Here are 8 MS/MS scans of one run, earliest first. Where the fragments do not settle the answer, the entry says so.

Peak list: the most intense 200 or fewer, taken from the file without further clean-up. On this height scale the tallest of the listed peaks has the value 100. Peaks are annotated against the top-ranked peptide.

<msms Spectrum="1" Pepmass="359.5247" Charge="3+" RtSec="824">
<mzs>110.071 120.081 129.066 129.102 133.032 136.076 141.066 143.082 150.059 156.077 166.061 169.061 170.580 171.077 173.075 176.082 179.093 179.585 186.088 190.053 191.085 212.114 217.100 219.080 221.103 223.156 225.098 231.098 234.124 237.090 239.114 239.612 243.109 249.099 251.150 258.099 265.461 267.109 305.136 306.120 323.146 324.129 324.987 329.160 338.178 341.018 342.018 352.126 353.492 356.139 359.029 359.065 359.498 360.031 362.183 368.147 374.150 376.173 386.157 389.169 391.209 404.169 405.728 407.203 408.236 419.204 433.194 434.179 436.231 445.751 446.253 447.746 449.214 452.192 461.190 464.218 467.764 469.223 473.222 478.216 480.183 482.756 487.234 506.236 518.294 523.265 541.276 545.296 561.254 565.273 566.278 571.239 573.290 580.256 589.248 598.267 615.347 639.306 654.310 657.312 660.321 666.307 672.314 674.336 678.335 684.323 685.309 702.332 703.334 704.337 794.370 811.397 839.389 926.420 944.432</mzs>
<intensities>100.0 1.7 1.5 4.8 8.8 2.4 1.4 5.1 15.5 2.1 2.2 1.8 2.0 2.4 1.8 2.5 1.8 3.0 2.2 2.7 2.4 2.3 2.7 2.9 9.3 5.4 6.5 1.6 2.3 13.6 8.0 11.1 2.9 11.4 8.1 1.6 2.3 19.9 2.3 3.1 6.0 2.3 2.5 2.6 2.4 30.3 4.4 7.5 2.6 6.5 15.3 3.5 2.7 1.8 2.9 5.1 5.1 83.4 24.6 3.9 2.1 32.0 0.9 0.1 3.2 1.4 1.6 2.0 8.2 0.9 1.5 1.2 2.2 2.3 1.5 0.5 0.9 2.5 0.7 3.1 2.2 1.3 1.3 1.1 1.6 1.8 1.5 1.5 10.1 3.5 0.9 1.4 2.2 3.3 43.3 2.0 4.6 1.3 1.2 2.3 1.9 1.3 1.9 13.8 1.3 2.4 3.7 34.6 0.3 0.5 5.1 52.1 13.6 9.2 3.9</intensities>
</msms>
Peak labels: y7++ 445.751, b3 324.129, b4 461.190, b4++ 231.098, b5 589.248, b6 702.332, b2-H2O 169.061, b3-H2O 306.120, b5-H2O 571.239, b6-H2O 684.323, b6-NH3 685.309, a4 433.194, a5 561.254, a6 674.336, imm H 110.071, b6 M+1 703.334
Leading candidate: ADHHQLRSL - 55%; alternatively anything else - 45%
Further peaks fit a co-eluting peptide: HEHGQLHSM, charge 3, m/z 359.16; its peaks: y1 150.059, y2 237.090, b2 267.109, y3 374.150, b3 404.169, y4 487.234, y6 672.314, b7 839.389, b8 926.420

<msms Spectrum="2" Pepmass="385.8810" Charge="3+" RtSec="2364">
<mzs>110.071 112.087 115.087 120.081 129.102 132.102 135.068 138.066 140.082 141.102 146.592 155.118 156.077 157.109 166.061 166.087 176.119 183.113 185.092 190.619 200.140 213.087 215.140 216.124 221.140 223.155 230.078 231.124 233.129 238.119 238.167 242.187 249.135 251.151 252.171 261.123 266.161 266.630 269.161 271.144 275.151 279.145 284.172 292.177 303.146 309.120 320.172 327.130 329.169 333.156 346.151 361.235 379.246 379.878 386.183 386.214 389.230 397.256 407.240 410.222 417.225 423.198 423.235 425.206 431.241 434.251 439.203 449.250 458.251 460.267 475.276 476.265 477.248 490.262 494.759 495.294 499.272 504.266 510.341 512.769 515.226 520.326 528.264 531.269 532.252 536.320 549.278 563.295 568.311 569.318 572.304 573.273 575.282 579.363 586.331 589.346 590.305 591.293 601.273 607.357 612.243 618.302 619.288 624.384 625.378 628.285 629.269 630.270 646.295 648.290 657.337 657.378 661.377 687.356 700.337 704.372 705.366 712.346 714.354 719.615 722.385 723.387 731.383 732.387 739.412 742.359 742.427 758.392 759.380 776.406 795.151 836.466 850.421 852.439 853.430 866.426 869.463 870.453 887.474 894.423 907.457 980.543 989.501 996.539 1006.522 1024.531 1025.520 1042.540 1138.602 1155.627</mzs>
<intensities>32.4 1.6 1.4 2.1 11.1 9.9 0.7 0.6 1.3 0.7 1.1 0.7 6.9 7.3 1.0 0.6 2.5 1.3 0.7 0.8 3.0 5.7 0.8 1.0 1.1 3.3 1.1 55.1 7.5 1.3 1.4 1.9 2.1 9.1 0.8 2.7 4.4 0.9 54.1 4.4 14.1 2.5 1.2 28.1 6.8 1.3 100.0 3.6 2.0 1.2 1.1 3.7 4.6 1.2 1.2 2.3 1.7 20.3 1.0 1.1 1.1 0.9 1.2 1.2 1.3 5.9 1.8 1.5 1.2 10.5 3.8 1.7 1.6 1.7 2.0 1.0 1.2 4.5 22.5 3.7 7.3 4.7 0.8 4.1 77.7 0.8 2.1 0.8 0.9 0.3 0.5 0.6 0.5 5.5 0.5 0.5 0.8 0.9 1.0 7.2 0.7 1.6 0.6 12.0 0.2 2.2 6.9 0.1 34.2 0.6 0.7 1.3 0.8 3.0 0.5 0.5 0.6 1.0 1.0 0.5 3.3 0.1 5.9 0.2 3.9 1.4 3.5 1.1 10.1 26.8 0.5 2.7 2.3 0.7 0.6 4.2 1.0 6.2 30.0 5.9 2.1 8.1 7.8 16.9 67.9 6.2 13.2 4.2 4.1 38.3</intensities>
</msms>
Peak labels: y1 132.102, y2 269.161, y3 397.256, y4 510.341, y5 624.384, y6 739.412, y7 836.466, b2 320.172, b3 417.225, b4 532.252, b4++ 266.630, b5 646.295, b6 759.380, b7 887.474, b8 1024.531, b8++ 512.769, y2-H2O 251.151, y3-H2O 379.246, y3-NH3++ 190.619, y5-NH3 607.357, y6-NH3 722.385, y7-NH3++ 410.222, b2-NH3 303.146, b4-NH3 515.226, b5-H2O 628.285, b5-NH3 629.269, b6-NH3 742.359, b7-H2O 869.463, b7-NH3 870.453, b8-H2O 1006.522, a2 292.177, a3 389.230, a5 618.302, a6 731.383, a8 996.539, prec-H2O+++ 379.878, prec 1155.627, PD-CO internal 185.092, PD internal 213.087, DN internal 230.078, YP-CO internal 233.129, KH-CO internal 238.167, LK internal 242.187, YP internal 261.123, KH internal 266.161, PDN internal 327.130, PDNLK internal 568.311, PDNLKH internal 705.366, imm H 110.071, imm R-NH3 112.087, PDNLK internal M+1 569.318, b5-NH3 M+1 630.270, y6-NH3 M+1 723.387, a6 M+1 732.387
Leading candidate: RYPDNLKHL - 99%
Modified residues: none; Chemical formula: C52H82N16O14; Calculated monoisotopic mass: 1154.6196 Da; Bond coverage: 7 of 8; Residues whose order the peaks leave open: R1-Y2

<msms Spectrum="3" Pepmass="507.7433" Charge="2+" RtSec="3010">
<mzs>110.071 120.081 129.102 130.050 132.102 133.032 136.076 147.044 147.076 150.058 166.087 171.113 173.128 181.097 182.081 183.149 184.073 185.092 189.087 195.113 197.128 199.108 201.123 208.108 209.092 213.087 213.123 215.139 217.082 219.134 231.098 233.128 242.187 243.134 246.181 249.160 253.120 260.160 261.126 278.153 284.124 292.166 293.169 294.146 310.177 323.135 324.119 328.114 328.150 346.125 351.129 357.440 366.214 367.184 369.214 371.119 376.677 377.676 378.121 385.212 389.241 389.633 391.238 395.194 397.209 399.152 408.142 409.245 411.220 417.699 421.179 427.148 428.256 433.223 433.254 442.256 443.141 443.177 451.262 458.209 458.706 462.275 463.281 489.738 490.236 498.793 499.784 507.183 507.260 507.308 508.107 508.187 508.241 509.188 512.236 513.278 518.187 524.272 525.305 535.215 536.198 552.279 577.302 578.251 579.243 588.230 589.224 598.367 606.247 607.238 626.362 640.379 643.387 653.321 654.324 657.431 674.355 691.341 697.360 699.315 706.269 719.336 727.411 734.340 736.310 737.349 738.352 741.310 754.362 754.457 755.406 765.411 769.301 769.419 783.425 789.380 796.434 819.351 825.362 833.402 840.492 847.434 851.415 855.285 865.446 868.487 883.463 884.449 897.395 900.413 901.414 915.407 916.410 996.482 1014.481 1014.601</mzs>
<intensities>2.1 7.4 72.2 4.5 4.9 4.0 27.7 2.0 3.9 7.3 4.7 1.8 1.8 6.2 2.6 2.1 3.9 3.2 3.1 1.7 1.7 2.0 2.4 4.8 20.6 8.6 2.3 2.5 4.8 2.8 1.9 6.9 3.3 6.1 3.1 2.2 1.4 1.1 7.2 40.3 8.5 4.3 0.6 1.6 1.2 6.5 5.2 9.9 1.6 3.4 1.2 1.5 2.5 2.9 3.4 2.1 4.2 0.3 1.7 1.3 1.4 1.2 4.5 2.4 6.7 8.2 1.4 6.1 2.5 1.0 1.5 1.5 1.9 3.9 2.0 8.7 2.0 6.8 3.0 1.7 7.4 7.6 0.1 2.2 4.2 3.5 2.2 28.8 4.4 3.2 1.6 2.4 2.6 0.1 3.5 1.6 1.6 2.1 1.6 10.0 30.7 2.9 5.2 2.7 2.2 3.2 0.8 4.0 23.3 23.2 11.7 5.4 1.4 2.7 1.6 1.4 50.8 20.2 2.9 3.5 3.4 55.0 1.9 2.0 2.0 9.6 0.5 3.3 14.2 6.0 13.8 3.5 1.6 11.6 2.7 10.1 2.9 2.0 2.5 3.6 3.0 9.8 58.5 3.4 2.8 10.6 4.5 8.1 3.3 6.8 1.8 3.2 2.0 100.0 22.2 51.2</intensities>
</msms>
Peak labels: y2 246.181, y3 409.245, y4 524.272, y5 653.321, y6 754.362, y7 851.415, b2 261.126, b5 606.247, b6 769.301, b7 897.395, y6-NH3 737.349, y7-H2O 833.402, y7-NH3++ 417.699, b5-H2O 588.230, a2 233.128, a6 741.310, prec 1014.481, imm Y 136.076, y5 M+1 654.324, y6-NH3 M+1 738.352
Leading candidate: YPTEDYKV - 99%
Modified residues: none; Chemical formula: C47H67N9O16; Calculated monoisotopic mass: 1013.4706 Da; Bond coverage: 7 of 7; Residues whose order the peaks leave open: none

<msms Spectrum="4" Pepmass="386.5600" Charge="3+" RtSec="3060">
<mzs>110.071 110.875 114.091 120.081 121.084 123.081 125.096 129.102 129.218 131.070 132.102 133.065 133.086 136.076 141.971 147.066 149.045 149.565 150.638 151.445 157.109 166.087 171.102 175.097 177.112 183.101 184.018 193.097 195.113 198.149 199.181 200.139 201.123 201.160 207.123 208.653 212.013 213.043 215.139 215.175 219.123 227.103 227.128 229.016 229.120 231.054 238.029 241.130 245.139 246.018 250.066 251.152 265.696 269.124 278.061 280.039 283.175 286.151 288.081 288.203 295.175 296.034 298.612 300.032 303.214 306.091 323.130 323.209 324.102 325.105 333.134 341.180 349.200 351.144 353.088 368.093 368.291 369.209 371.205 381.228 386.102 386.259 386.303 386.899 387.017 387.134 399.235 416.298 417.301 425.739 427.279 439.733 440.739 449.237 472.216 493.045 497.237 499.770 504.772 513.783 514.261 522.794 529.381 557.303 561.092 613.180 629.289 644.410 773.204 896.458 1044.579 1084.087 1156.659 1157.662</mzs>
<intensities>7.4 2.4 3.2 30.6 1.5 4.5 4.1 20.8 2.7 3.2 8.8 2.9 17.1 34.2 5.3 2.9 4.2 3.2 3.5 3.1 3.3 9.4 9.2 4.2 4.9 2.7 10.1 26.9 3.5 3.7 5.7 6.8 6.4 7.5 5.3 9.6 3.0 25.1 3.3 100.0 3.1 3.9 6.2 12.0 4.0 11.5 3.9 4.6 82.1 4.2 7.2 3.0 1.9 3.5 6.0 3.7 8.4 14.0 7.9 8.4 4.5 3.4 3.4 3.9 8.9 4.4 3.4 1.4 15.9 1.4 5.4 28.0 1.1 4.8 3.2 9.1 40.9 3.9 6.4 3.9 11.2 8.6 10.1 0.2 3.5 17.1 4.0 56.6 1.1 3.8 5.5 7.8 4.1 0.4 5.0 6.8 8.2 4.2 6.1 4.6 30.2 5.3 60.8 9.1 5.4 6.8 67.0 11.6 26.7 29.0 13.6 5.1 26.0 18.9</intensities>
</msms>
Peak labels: y1 132.102, y2 288.203, y3 416.298, y3++ 208.653, y4 529.381, y5 644.410, b2 286.151, b3 399.235, b4 514.261, b5 629.289, y1-H2O 114.091, y3-NH3++ 200.139, b2-NH3 269.124, b3-H2O 381.228, b4-NH3 497.237, prec 1157.662, y3 M+1 417.301
Leading candidate: RELDDLKRL - 99%
Modified residues: none; Chemical formula: C49H88N16O16; Calculated monoisotopic mass: 1156.6564 Da; Bond coverage: 7 of 8; Residues whose order the peaks leave open: R1-E2

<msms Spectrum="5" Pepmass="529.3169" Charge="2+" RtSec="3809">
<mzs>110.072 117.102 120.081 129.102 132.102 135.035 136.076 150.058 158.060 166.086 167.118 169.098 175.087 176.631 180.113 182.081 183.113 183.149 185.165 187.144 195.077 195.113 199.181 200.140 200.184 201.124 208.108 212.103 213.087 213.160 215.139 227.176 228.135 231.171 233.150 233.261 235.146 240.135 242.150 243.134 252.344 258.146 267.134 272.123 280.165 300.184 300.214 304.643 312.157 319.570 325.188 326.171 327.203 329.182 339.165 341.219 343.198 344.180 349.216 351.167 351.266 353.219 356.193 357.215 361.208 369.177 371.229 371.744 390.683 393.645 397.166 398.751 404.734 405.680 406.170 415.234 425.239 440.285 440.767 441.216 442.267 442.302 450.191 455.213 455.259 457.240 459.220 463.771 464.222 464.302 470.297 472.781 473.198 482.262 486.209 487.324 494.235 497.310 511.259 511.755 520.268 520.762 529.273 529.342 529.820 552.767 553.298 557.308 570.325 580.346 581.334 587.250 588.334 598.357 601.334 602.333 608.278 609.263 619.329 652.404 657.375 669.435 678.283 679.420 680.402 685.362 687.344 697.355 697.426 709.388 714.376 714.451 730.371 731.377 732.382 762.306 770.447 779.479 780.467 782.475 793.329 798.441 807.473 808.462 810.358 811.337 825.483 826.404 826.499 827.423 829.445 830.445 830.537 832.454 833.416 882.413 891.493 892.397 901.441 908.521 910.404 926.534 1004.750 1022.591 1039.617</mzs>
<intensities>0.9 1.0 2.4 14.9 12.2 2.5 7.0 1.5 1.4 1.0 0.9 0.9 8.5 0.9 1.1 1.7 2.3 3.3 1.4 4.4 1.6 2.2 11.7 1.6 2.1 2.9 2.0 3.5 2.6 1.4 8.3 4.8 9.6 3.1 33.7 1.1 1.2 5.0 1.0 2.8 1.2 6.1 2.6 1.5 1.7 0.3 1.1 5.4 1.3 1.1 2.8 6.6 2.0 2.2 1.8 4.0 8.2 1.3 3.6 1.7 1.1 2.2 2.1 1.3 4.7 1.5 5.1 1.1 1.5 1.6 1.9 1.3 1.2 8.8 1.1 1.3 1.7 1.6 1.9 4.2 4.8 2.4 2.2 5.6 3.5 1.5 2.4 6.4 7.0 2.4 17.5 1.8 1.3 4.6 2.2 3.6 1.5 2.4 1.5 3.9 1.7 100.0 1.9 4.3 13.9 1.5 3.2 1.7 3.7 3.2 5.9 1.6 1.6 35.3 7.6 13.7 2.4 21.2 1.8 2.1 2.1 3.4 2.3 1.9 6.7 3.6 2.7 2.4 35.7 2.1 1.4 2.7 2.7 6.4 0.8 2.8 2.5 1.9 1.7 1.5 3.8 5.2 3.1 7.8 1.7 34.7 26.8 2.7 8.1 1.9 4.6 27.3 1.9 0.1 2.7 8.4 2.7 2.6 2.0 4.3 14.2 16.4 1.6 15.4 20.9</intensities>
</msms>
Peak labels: y1 132.102, y2 233.150, y3 361.208, y5 588.334, b2 258.146, b3 371.229, b4 470.297, b5 598.357, b6 697.426, b6++ 349.216, b7 825.483, b8 926.534, b8++ 463.771, y2-H2O 215.139, y3-H2O 343.198, y3-NH3 344.180, y4-H2O 442.267, y5-H2O 570.325, y7-H2O 782.475, b2-H2O 240.135, b3-H2O 353.219, b5-H2O 580.346, b5-NH3 581.334, b6-H2O 679.420, b6-NH3 680.402, b7-H2O 807.473, b7-NH3 808.462, b7-NH3++ 404.734, b8-H2O 908.521, b8-NH3++ 455.259, a4 442.302, a6 669.435, VQV internal 327.203, VQT internal 329.182, LVQ internal 341.219, QVQ internal 356.193, LVQV internal 440.285, QVQT internal 457.240
Leading candidate: KELVQVQTL - 99%
Modified residues: none; Chemical formula: C47H84N12O15; Calculated monoisotopic mass: 1056.6179 Da; Bond coverage: 7 of 8; Residues whose order the peaks leave open: K1-E2

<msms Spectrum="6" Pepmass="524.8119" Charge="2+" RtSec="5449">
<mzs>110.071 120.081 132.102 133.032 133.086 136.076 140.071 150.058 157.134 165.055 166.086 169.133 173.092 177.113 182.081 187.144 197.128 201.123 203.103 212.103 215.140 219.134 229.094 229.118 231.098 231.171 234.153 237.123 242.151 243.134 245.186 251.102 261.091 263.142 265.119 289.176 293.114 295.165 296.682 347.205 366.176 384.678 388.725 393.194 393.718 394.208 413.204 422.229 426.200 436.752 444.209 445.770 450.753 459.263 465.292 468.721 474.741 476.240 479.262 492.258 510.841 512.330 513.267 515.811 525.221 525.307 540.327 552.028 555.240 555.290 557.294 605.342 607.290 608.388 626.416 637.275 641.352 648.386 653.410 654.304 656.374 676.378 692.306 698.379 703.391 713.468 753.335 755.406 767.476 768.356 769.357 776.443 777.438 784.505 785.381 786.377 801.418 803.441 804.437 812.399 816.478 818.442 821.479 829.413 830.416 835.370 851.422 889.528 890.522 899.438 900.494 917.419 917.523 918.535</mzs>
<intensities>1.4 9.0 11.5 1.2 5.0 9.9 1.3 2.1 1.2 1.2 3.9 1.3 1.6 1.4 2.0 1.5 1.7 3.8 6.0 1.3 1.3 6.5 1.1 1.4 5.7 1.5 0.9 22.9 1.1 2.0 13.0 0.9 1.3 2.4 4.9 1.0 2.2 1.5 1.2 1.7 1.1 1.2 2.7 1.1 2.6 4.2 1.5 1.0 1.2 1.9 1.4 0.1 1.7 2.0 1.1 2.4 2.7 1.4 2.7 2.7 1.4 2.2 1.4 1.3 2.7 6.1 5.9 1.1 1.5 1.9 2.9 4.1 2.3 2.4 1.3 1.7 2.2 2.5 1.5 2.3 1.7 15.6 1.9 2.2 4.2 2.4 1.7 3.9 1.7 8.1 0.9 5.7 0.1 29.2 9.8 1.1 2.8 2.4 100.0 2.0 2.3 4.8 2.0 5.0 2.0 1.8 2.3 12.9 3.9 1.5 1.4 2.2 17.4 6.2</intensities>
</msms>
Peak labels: y1 132.102, y2 245.186, y6 713.468, y7 784.505, b2 265.119, b4 492.258, b5 605.342, b6 676.378, b7 804.437, b8 917.523, b8++ 459.263, y7-NH3 767.476, b7-H2O++ 393.718, b7-NH3++ 394.208, b8-NH3 900.494, b8-NH3++ 450.753, a2 237.123, a6 648.386, a7 776.443, a8 889.528, prec-H2O++ 515.811, QL internal 242.151, imm Y 136.076
Leading candidate: TYARLAQLL - 99%
Modified residues: none; Chemical formula: C48H81N13O13; Calculated monoisotopic mass: 1047.6077 Da; Bond coverage: 7 of 8; Residues whose order the peaks leave open: T1-Y2

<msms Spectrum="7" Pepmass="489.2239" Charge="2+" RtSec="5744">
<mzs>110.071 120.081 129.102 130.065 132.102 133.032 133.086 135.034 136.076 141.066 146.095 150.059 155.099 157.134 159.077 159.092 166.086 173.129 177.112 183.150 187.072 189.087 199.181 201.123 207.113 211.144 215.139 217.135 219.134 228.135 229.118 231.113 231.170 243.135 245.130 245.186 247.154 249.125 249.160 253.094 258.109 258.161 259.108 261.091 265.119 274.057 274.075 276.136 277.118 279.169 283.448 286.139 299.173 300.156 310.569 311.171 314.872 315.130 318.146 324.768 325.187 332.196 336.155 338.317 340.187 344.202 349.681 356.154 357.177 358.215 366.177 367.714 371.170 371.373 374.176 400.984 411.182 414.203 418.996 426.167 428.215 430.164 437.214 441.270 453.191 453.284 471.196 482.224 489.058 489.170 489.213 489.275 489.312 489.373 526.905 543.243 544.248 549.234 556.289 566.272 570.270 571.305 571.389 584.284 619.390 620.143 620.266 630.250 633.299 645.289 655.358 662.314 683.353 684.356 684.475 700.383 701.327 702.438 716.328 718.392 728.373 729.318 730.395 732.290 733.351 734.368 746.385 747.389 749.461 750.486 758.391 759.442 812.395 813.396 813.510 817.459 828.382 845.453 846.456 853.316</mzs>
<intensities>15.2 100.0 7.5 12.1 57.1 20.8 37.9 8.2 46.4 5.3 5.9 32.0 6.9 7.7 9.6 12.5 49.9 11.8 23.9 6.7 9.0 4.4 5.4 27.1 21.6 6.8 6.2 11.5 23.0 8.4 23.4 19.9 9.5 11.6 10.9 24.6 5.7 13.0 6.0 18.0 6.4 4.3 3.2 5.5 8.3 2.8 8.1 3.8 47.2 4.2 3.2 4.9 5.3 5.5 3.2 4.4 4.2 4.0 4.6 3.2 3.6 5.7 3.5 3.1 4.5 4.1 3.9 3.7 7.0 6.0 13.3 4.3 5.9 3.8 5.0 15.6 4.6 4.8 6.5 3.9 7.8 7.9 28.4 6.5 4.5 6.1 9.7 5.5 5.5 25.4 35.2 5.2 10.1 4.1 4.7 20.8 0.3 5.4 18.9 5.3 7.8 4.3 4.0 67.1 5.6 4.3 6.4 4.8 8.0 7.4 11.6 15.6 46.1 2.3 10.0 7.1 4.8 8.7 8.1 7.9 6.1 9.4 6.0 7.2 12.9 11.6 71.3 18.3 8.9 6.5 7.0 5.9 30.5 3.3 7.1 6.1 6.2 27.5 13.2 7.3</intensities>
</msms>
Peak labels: y1 150.059, y2 249.125, b2 187.072, b3 286.139, b4 414.203, b5 543.243, b6 729.318, b7 828.382, a2 159.077, a6 701.327, imm W 159.092, b5 M+1 544.248
Leading candidate: DAVQEWVM - 90%
Modified residues: none; Chemical formula: C43H64N10O14S; Calculated monoisotopic mass: 976.4324 Da; Bond coverage: 6 of 7; Residues whose order the peaks leave open: D1-A2

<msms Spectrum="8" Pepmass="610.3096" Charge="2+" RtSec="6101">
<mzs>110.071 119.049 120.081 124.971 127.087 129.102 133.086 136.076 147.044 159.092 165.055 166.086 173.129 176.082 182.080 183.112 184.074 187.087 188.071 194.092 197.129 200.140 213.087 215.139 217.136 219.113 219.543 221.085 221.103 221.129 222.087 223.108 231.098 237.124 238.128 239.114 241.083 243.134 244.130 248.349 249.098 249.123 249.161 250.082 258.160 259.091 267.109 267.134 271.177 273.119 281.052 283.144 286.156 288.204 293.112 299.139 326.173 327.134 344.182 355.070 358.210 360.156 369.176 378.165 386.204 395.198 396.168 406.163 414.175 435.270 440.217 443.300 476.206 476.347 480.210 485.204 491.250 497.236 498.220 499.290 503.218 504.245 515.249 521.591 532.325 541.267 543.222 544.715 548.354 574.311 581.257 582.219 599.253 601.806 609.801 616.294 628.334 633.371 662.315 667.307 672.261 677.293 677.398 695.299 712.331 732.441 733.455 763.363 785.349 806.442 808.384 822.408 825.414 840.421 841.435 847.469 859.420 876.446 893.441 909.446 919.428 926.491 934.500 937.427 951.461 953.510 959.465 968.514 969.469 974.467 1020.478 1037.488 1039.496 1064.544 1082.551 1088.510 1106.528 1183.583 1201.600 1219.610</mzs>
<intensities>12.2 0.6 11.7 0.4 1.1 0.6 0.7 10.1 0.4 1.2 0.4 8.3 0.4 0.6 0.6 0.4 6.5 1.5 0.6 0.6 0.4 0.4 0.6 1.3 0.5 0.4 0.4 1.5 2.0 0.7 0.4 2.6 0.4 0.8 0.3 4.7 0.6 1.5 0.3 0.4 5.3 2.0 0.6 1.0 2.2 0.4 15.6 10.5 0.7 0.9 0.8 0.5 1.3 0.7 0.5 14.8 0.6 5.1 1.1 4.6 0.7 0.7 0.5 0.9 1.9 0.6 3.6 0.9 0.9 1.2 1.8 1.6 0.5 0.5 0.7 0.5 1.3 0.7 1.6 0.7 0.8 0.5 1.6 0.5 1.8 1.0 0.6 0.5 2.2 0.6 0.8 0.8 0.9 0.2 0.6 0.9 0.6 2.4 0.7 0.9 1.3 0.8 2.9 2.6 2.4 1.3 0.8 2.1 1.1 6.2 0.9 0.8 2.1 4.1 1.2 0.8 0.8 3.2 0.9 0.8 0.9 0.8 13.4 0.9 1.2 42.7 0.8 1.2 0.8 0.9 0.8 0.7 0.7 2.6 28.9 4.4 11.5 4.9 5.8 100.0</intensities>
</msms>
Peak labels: y2 288.204, y3 435.270, y4 548.354, y5 677.398, y6 806.442, y7 953.510, y8 1082.551, b2 267.109, b3 414.175, b4 543.222, b5 672.261, b6 785.349, b8 1088.510, y2-NH3 271.177, y8-H2O 1064.544, b2-H2O 249.098, b3-H2O 396.168, a2 239.114, prec 1219.610, EFE internal 406.163, imm H 110.071, imm F 120.081
Leading candidate: HEFEELFRL - 99%
Modified residues: none; Chemical formula: C57H82N14O16; Calculated monoisotopic mass: 1218.6033 Da; Bond coverage: 8 of 8; Residues whose order the peaks leave open: none
Further peaks fit a co-eluting peptide: YYITGNLETF, charge 2, m/z 610.80; its peaks: y1 166.086, y2 267.134, b2 327.134, b3 440.217, b4 541.267, b6 712.331, b7 825.414

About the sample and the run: The sample was taken from Homo sapiens. Sample details: material: primary tumor tissue (large intestine); clinical group: colorectal adenocarcinoma; extract: HLA class I peptides (W6/32 immunoprecipitation). Enzyme field: none; sample not digested. Tandem mass spectra were obtained on Orbitrap Ascend.